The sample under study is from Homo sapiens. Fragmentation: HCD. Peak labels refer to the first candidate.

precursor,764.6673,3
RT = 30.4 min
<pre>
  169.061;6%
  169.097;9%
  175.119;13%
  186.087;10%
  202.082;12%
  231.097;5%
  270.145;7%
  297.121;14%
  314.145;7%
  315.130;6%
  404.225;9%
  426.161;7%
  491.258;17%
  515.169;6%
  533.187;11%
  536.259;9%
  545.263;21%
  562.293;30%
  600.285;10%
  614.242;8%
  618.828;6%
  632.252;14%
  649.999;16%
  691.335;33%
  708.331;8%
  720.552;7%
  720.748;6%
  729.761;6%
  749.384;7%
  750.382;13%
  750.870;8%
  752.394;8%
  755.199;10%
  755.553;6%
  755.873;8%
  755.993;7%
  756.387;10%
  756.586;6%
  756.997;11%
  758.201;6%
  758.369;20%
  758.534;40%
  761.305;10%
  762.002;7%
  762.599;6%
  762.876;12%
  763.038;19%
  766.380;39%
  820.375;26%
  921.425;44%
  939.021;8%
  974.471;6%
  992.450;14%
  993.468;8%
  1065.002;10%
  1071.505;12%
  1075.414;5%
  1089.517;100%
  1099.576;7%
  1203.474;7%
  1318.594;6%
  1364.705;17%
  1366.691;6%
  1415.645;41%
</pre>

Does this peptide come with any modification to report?
Nope.

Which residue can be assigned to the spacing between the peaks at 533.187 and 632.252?
Observed difference: 99.065. Matching residue: valine (V). Residue mass: 99.068.

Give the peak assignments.
int(PA) (169.097), y1 (175.119), int(GQ) (186.087), b2 (202.082), int(TE) (231.097), int(PAT) (270.145), int(EGQ-H2O) (297.121), int(GQQ) (314.145), int(EGQ) (315.130), y4 (404.225), y5 (491.258), b5-H2O (515.169), b5 (533.187), y11-H2O++ (536.259), y11++ (545.263), y6 (562.293), y12-H2O++ (600.285), b6-H2O (614.242), b6 (632.252), y7 (691.335), y8 (820.375), y9 (921.425), y11-H2O (1071.505), b10 (1075.414), y11 (1089.517), b11 (1203.474)

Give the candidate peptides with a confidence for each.
#1 NSDTDVEEGQQPATEEASSAAR - 0.99

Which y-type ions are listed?
y1, y4, y5, y6, y7, y8, y9 and y11.

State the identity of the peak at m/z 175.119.
The ion at m/z 175.119 is y1, corresponding to the last residue (R), charge 1+.

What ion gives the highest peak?
m/z 1089.517 is assigned as y11, that is, the last 11 residues (PATEEASSAAR), charge 1+.

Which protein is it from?
Mediator of DNA damage checkpoint protein 1 (MDC1, Q14676), residues 217 to 238.